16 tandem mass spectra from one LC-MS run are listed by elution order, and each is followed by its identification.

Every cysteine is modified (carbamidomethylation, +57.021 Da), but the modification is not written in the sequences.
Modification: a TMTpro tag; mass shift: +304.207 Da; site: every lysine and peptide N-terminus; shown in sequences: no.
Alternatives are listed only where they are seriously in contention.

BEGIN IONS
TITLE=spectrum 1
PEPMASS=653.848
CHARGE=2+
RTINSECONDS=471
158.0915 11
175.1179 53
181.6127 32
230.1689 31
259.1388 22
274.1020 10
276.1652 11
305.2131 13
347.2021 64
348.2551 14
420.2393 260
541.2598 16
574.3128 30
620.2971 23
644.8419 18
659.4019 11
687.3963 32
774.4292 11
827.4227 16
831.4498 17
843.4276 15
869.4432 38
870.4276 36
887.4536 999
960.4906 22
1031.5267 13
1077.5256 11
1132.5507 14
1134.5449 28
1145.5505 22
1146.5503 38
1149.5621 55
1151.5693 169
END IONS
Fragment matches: 175.1179 y1 +R, 276.1652 y2 +T, 347.2021 y3 +A, 620.2971 y6 +SGE, 887.4536 y9 +PGI, 420.2393 b1 +D, 574.3128 b3 +PG, 687.3963 b4 +I, 774.4292 b5 +S, 831.4498 b6 +G, 960.4906 b7 +E, 1031.5267 b8 +A, 158.0915 y1-NH3, 259.1388 y2-NH3, 869.4432 y9-H2O, 870.4276 y9-NH3, 659.4019 a4, 644.8419 precursor-H2O++, 274.1020 int(SGE), 541.2598 int(PGISGE), 305.2131 whole tag
Peptide: DPGISGEATR, probability 99%
Elemental formula: C48[13C]7H92N14[15N]2O20; Monoisotopic mass: 1305.6849 Da; Protein's organism: Homo sapiens; Neutral mass: 1305.681 Da; Residues the ladder does not order: P2-G3

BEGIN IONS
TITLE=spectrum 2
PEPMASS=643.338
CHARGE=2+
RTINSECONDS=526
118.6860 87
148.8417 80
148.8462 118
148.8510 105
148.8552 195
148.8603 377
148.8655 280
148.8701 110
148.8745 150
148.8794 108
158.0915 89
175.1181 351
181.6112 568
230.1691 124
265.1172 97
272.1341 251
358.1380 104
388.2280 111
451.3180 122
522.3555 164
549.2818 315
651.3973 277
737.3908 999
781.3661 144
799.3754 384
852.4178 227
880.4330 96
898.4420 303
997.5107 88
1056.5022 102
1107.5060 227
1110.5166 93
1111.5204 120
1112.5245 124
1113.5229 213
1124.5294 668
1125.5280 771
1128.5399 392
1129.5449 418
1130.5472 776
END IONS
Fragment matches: 175.1181 y1 +R, 388.2280 y3 +VN, 737.3908 y6 +YSV, 852.4178 y7 +D, 549.2818 b2 +ED, 799.3754 b4 +YS, 898.4420 b5 +V, 997.5107 b6 +V, 158.0915 y1-NH3, 272.1341 y2-NH3, 781.3661 b4-H2O, 880.4330 b5-H2O
Peptide: EDYSVVNR, probability 99%
Elemental formula: C49[13C]7H89N13[15N]2O19; Monoisotopic mass: 1284.6635 Da; Protein's organism: Homo sapiens; Neutral mass: 1284.661 Da; Residues the ladder does not order: Y3-S4

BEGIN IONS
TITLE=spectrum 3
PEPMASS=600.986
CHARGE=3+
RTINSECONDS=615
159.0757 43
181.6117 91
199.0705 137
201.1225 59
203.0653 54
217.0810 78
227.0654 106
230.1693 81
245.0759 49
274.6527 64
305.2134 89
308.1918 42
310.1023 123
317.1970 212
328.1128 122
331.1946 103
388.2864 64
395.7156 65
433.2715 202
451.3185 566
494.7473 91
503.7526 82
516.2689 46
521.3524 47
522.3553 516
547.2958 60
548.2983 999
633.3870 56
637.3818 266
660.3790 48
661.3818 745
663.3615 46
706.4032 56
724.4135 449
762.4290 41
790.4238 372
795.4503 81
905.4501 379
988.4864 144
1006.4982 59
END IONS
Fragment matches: 451.3185 y1 +K, 522.3553 y2 +A, 637.3818 y3 +D, 724.4135 y4 +S, 795.4503 y5 +A, 433.2715 b1 +Q, 548.2983 b2 +D, 661.3818 b3 +I, 790.4238 b4 +E, 905.4501 b5 +D, 1006.4982 b6 +T, 706.4032 y4-H2O, 988.4864 b6-H2O, 633.3870 a3, 762.4290 a4, 159.0757 int(AS), 199.0705 int(DT-H2O), 203.0653 int(SD), 217.0810 int(DT), 227.0654 int(ED-H2O), 245.0759 int(ED), 305.2134 whole tag
Peptide: QDIEDTASDAK, probability 99%
Elemental formula: C63[13C]14H127N15[15N]4O29; Monoisotopic mass: 1799.9398 Da; Protein's organism: Homo sapiens; Neutral mass: 1799.936 Da; Residues the ladder does not order: none

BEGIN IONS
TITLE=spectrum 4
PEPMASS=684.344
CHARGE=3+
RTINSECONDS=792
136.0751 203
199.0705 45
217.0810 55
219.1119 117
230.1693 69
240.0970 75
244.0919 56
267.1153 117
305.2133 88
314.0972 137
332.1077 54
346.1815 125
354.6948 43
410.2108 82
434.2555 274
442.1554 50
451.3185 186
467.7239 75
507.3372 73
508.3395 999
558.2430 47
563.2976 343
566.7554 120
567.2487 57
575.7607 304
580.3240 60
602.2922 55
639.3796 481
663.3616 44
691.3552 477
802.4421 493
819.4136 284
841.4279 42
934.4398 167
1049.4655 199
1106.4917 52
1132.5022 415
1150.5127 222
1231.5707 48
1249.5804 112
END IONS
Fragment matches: 451.3185 y1 +K, 508.3395 y2 +G, 639.3796 y3 +M, 802.4421 y4 +Y, 434.2555 b1 +E, 563.2976 b2 +E, 691.3552 b3 +Q, 819.4136 b4 +Q, 934.4398 b5 +D, 1049.4655 b6 +D, 1150.5127 b7 +T, 1249.5804 b8 +V, 1132.5022 b7-H2O, 1231.5707 b8-H2O, 663.3616 a3, 199.0705 int(DT-H2O), 217.0810 int(DT), 244.0919 int(QD), 314.0972 int(DDT-H2O), 332.1077 int(DDT), 136.0751 Y immonium, 305.2133 whole tag
Peptide: EEQQDDTVYMGK, probability 99%
Elemental formula: C75[13C]14H141N17[15N]4O31S; Monoisotopic mass: 2050.0174 Da; Protein's organism: Homo sapiens; Neutral mass: 2050.010 Da; Residues the ladder does not order: none

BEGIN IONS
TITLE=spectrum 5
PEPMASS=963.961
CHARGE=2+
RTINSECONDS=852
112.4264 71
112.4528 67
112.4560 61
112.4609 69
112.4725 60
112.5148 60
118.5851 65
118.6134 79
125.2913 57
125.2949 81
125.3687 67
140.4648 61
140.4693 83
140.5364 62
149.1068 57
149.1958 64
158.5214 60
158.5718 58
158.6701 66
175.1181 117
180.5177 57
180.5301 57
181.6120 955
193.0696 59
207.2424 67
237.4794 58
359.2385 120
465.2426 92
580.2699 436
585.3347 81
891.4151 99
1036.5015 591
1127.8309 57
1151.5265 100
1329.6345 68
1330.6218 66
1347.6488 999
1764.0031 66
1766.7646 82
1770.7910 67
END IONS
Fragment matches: 175.1181 y1 +R, 359.2385 y3 +AL, 585.3347 y5 +PE, 1036.5015 y9, 1151.5265 y10 +D, 1347.6488 y12 +PV, 465.2426 b1 +C, 580.2699 b2 +D, 891.4151 b5 +PVD, 1329.6345 y12-H2O, 1330.6218 y12-NH3
Peptide: CDPVDYSNSPEALR, probability 99%
Elemental formula: C75[13C]7H128N20[15N]2O29S; Monoisotopic mass: 1925.9114 Da; Protein's organism: Homo sapiens; Neutral mass: 1925.907 Da; Residues the ladder does not order: P3-V4, Y6-S9, P10-E11, A12-L13

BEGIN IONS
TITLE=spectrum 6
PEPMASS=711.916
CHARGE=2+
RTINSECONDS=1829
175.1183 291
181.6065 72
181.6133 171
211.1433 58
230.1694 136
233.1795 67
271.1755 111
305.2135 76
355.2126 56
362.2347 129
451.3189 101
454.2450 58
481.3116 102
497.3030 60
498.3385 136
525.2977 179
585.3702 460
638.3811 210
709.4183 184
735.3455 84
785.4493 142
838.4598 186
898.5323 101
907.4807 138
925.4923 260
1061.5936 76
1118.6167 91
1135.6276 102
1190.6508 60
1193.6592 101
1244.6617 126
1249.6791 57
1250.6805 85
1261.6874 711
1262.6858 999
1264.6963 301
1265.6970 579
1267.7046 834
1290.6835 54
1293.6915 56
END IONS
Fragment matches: 175.1183 y1 +R, 498.3385 y4 +PIL, 585.3702 y5 +S, 785.4493 y7 +AE, 898.5323 y8 +I, 1061.5936 y9 +Y, 362.2347 b1 +G, 525.2977 b2 +Y, 638.3811 b3 +I, 709.4183 b4 +A, 838.4598 b5 +E, 925.4923 b6 +S, 1135.6276 b8 +PI, 271.1755 y2-NH3, 481.3116 y4-NH3, 907.4807 b6-H2O, 497.3030 a2, 305.2135 whole tag
Peptide: GYIAESPILR, probability 99%
Elemental formula: C59[13C]7H108N14[15N]2O18; Monoisotopic mass: 1421.8203 Da; Protein's organism: Homo sapiens; Neutral mass: 1421.817 Da; Residues the ladder does not order: P7-I8

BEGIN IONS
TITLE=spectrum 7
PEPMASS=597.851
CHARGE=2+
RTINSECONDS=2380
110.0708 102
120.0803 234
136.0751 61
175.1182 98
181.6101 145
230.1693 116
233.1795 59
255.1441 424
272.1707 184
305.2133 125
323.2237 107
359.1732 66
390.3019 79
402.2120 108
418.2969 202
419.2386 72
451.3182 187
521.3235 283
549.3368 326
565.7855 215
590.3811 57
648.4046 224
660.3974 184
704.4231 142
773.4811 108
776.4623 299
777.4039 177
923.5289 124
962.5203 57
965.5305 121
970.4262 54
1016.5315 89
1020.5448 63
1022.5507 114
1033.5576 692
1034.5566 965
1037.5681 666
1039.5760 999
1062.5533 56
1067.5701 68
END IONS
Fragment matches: 175.1182 y1 +R, 272.1707 y2 +P, 419.2386 y3 +F, 777.4039 y6 +MVQ, 418.2969 b1 +I, 549.3368 b2 +M, 648.4046 b3 +V, 776.4623 b4 +Q, 923.5289 b5 +F, 255.1441 y2-NH3, 402.2120 y3-NH3, 390.3019 a1, 359.1732 int(MVQ), 120.0803 F immonium, 305.2133 whole tag
Peptide: IMVQFPR, probability 99%
Elemental formula: C49[13C]7H92N12[15N]2O12S; Monoisotopic mass: 1193.6915 Da; Protein's organism: Homo sapiens; Neutral mass: 1193.687 Da; Residues the ladder does not order: none

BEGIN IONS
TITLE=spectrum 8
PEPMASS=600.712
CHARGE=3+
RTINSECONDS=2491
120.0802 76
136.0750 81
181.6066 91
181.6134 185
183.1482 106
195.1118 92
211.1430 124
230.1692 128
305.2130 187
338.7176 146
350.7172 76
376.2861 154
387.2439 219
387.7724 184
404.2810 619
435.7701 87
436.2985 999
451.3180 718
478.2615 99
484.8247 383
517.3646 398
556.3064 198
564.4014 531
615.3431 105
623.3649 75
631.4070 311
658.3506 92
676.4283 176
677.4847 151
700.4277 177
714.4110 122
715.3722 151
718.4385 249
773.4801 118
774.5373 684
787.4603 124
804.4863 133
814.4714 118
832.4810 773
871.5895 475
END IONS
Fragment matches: 451.3180 y1 +K, 564.4014 y2 +I, 677.4847 y3 +I, 774.5373 y4 +P, 387.7724 y4++, 871.5895 y5 +P, 436.2985 y5++, 484.8247 y6++ +P, 404.2810 b1 +V, 517.3646 b2 +L, 631.4070 b3 +N, 718.4385 b4 +S, 832.4810 b5 +N, 700.4277 b4-H2O, 814.4714 b5-H2O, 376.2861 a1, 804.4863 a5, 183.1482 int(PI-CO), 195.1118 int(PP), 211.1430 int(PI), 305.2130 whole tag
Peptide: VLNSNPPPIIK, probability 99%
Elemental formula: C71[13C]14H144N16[15N]4O21; Monoisotopic mass: 1799.1166 Da; Protein's organism: Homo sapiens; Neutral mass: 1799.114 Da; Residues the ladder does not order: none

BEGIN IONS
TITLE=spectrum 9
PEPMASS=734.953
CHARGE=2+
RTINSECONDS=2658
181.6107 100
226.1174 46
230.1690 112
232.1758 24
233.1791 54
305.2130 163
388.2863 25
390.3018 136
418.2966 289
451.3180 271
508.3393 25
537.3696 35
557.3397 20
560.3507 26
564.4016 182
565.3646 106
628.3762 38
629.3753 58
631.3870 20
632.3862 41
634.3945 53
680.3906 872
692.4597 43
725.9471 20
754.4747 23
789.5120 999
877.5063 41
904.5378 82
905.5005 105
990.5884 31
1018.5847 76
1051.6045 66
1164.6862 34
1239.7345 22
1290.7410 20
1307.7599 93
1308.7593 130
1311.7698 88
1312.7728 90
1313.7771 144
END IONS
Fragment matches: 451.3180 y1 +K, 564.4016 y2 +L, 692.4597 y3 +Q, 789.5120 y4 +P, 904.5378 y5 +D, 1051.6045 y6 +F, 418.2966 b1 +L, 565.3646 b2 +F, 680.3906 b3 +D, 905.5005 b5 +PQ, 1018.5847 b6 +L, 390.3018 a1, 537.3696 a2, 877.5063 a5, 990.5884 a6, 725.9471 precursor-H2O++, 226.1174 int(PQ), 305.2130 whole tag
Peptide: LFDPQLK, probability 99%
Elemental formula: C57[13C]14H115N11[15N]4O17; Monoisotopic mass: 1467.8946 Da; Protein's organism: Homo sapiens; Neutral mass: 1467.891 Da; Residues the ladder does not order: none

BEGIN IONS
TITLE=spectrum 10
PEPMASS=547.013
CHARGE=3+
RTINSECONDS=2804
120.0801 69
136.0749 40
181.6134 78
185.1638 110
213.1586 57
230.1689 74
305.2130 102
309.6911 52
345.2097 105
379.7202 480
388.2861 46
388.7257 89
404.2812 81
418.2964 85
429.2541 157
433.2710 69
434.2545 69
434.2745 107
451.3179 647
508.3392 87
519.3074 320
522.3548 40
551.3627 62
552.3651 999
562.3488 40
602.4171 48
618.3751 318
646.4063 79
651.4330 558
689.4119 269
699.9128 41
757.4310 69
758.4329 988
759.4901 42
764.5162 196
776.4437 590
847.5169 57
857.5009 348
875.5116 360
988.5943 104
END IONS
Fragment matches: 451.3179 y1 +K, 552.3651 y2 +T, 651.4330 y3 +V, 764.5162 y4 +I, 404.2812 b1 +V, 519.3074 b2 +D, 618.3751 b3 +V, 689.4119 b4 +A, 776.4437 b5 +S, 875.5116 b6 +V, 988.5943 b7 +I, 758.4329 b5-H2O, 857.5009 b6-H2O, 847.5169 a6, 185.1638 int(VI-CO), 213.1586 int(VI), 305.2130 whole tag
Peptide: VDVASVIVTK, probability 99%
Elemental formula: C62[13C]14H133N13[15N]4O21; Monoisotopic mass: 1638.0213 Da; Protein's organism: Homo sapiens; Neutral mass: 1638.017 Da; Residues the ladder does not order: none

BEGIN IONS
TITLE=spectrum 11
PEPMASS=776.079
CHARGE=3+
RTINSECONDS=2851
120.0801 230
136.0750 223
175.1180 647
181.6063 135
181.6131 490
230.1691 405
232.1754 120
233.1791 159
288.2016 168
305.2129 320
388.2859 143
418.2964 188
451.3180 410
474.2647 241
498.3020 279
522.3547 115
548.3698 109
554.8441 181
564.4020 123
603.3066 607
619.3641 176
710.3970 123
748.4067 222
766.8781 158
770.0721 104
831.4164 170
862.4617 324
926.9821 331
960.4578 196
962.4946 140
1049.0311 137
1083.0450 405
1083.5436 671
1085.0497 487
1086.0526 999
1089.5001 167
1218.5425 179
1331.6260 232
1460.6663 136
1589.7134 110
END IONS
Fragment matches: 175.1180 y1 +R, 474.2647 y4 +AVE, 603.3066 y5 +E, 831.4164 y7 +LD, 960.4578 y8 +E, 1089.5001 y9 +E, 1218.5425 y10 +E, 1331.6260 y11 +L, 1460.6663 y12 +E, 1589.7134 y13 +E, 498.3020 b3++ +KEE, 554.8441 b4++ +L, 619.3641 b5++ +E, 748.4067 b7++ +EE, 862.4617 b9++ +LD, 926.9821 b10++ +E, 962.4946 b11++ +A, 770.0721 precursor-H2O+++, 305.2129 whole tag
Peptide: KEELEEELDEAVER, probability 99%
Elemental formula: C87[13C]14H166N20[15N]4O37; Monoisotopic mass: 2325.2197 Da; Protein's organism: Homo sapiens; Neutral mass: 2325.215 Da; Residues the ladder does not order: L8-D9, V12-E13

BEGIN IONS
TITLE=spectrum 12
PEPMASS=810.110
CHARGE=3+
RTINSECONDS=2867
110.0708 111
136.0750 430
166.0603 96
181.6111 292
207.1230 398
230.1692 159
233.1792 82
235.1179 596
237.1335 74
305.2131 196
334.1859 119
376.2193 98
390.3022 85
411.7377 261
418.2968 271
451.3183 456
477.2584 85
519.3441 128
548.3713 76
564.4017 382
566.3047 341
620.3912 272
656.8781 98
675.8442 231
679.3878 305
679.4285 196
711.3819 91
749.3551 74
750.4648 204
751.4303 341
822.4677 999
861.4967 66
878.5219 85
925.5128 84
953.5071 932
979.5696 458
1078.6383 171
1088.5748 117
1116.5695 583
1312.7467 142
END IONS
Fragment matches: 451.3183 y1 +K, 564.4017 y2 +L, 679.4285 y3 +D, 750.4648 y4 +A, 878.5219 y5 +Q, 979.5696 y6 +T, 1078.6383 y7 +V, 1312.7467 y9 +PH, 656.8781 y9++, 418.2968 b1 +L, 519.3441 b2 +T, 620.3912 b3 +T, 751.4303 b4 +M, 822.4677 b5 +A, 953.5071 b6 +M, 1116.5695 b7 +Y, 675.8442 b9++ +PH, 861.4967 y5-NH3, 390.3022 a1, 925.5128 a6, 1088.5748 a7, 207.1230 int(PH-CO), 235.1179 int(PH), 237.1335 int(HV), 334.1859 int(PHV), 110.0708 H immonium, 136.0750 Y immonium, 305.2131 whole tag
Peptide: LTTMAMYPHVTQADLK, probability 99%
Elemental formula: C96[13C]14H180N22[15N]4O30S2; Monoisotopic mass: 2427.3151 Da; Protein's organism: Homo sapiens; Neutral mass: 2427.308 Da; Residues the ladder does not order: P8-H9

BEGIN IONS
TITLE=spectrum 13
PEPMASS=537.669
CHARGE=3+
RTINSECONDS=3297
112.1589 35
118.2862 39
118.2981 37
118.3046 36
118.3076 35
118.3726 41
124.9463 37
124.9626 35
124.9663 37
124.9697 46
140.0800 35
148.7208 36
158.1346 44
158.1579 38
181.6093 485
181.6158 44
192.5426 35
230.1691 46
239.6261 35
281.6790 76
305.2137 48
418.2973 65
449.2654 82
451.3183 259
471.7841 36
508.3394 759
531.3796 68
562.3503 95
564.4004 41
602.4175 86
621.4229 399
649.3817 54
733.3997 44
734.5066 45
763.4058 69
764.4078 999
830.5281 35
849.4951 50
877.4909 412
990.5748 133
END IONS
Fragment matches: 451.3183 y1 +K, 508.3394 y2 +G, 621.4229 y3 +L, 734.5066 y4 +I, 449.2654 b2 +SG, 562.3503 b3 +L, 649.3817 b4 +S, 764.4078 b5 +D, 877.4909 b6 +I, 990.5748 b7 +I, 849.4951 a6, 305.2137 whole tag
Peptide: SGLSDIILGK, probability 99%
Elemental formula: C60[13C]14H129N13[15N]4O21; Monoisotopic mass: 1609.9900 Da; Protein's organism: Homo sapiens; Neutral mass: 1609.985 Da; Residues the ladder does not order: S1-G2

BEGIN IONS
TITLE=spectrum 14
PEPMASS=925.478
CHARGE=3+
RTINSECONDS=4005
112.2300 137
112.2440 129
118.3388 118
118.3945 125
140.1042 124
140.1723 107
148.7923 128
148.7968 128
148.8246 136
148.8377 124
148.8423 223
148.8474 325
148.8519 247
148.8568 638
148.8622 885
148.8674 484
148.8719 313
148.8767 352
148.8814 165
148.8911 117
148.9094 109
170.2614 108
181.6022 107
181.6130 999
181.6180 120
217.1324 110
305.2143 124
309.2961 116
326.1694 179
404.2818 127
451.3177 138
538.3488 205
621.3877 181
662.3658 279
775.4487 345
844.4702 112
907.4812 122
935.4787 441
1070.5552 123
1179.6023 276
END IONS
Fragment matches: 451.3177 y1 +K, 538.3488 y2 +S, 404.2818 b1 +V, 662.3658 b3 +EE, 775.4487 b4 +L, 935.4787 b5 +C, 1179.6023 b7 +PF, 621.3877 y3-CH4SO, 907.4812 a5, 326.1694 int(PLD), 305.2143 whole tag
Peptide: VEELCPFPLDSLQQEM(ox)SK, probability 90%
Elemental formula: C109[13C]14H198N24[15N]4O39S2; Monoisotopic mass: 2773.4163 Da; Protein's organism: Homo sapiens; Neutral mass: 2773.412 Da; Residues the ladder does not order: P6-F7, P8-M16

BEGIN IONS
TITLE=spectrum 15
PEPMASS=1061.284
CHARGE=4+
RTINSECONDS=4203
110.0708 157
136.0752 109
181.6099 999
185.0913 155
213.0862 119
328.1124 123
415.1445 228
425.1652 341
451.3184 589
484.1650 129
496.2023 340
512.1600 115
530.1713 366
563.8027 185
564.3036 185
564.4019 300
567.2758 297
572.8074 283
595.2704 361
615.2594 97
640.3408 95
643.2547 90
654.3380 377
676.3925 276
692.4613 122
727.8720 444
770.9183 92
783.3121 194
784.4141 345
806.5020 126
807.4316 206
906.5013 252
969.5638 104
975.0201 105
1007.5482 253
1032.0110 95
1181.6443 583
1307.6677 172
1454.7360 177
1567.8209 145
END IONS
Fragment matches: 451.3184 y1 +K, 564.4019 y2 +L, 692.4613 y3 +Q, 806.5020 y4 +N, 969.5638 y5 +Y, 1181.6443 y7 +PD, 676.3925 b4, 807.4316 b5 +M, 906.5013 b6 +V, 1007.5482 b7 +T, 572.8074 b8++ +H, 1307.6677 b9 +Y, 654.3380 b9++, 1454.7360 b10 +F, 727.8720 b10++, 1567.8209 b11 +L, 784.4141 b11++, 1032.0110 b16++, 563.8027 b8-H2O++, 185.0913 int(PS), 213.0862 int(PD), 328.1124 int(PDD), 415.1445 int(PSDD), 425.1652 int(PPDD), 496.2023 int(PPDDA), 530.1713 int(PSDDD), 595.2704 int(PPDDAV), 643.2547 int(PSDDDL), 110.0708 H immonium, 136.0752 Y immonium, 564.3036 b8-H2O++ M+1
Peptide: GTNVMVTHYFLPPDDAVPSDDDLGTVPDYNQLK, probability 90%
Elemental formula: C177[13C]14H291N41[15N]4O61S; Monoisotopic mass: 4241.1124 Da; Protein's organism: Homo sapiens; Neutral mass: 4241.107 Da; Residues the ladder does not order: G1-V4, P12-A16, V17-V26, P27-D28

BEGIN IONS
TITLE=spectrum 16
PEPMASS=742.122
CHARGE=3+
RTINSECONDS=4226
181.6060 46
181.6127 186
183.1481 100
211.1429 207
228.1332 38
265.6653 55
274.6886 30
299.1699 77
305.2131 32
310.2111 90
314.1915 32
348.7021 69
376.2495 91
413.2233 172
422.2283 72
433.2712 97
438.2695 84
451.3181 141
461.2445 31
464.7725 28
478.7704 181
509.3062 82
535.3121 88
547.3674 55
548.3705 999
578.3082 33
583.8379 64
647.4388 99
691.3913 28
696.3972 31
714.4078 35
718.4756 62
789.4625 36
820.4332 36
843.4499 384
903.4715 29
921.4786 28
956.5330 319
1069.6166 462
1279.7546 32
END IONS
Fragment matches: 451.3181 y1 +K, 548.3705 y2 +P, 274.6886 y2++, 647.4388 y3 +V, 718.4756 y4 +A, 376.2495 b1 +A, 433.2712 b2 +G, 714.4078 b5 +PPS, 843.4499 b6 +E, 956.5330 b7 +I, 1069.6166 b8 +L, 1279.7546 b10 +PL, 696.3972 b5-H2O, 183.1481 int(LP-CO), 211.1429 int(LP), 228.1332 int(VQ), 299.1699 int(VQA), 310.2111 int(PLV), 438.2695 int(PLVQ), 509.3062 int(PLVQA), 305.2131 whole tag
Peptide: AGPPSEILPLVQAVPK, probability 99%
Elemental formula: C91[13C]14H176N20[15N]4O27; Monoisotopic mass: 2223.3488 Da; Protein's organism: Homo sapiens; Neutral mass: 2223.344 Da; Residues the ladder does not order: P3-S5, P9-L10, V11-Q12

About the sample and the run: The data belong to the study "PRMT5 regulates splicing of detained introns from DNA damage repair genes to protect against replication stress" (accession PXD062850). Sample: Homo sapiens. Experimental condition: material: Merkel cell carcinoma cells. Proteins were proteolysed with trypsin. Fragmentation: HCD; instrument: Orbitrap Eclipse.